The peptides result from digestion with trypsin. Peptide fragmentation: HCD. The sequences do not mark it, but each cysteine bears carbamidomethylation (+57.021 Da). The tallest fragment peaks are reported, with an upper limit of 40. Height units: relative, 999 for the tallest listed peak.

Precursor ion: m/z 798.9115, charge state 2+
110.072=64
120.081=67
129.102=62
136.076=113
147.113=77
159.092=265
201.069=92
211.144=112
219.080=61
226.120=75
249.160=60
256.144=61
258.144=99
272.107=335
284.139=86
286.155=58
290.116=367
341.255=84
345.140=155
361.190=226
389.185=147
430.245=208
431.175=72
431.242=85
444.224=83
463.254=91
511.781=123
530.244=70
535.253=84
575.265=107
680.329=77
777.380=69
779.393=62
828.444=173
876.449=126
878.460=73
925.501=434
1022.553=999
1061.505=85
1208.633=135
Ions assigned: 147.113 is y1 +K; 828.444 is y7; 925.501 is y8 +P; 463.254 is y8²⁺; 1022.553 is y9 +P; 511.781 is y9²⁺; 1208.633 is y10 +W; 219.080 is b2 +MS; 290.116 is b3 +A; 389.185 is b4 +V; 575.265 is b5 +W; 129.102 is y1-H2O; 341.255 is y3-H2O; 201.069 is b2-H2O; 272.107 is b3-H2O; 361.190 is a4; 226.120 is int PQ; 256.144 is int WP-CO; 258.144 is int SAV; 284.139 is int WP; 286.155 is int VW; 444.224 is int SAVW; 535.253 is int PPPQD; 680.329 is int PPQDEL; 159.092 is Imm-W
Top hit: MSAVWPPPQDELVK
Confidence in the match: 99%
Lower-ranked matches: none close
Formula: C73H113N17O21S
Calculated mass: 1595.8018 Da
Measured neutral mass: 1595.808 Da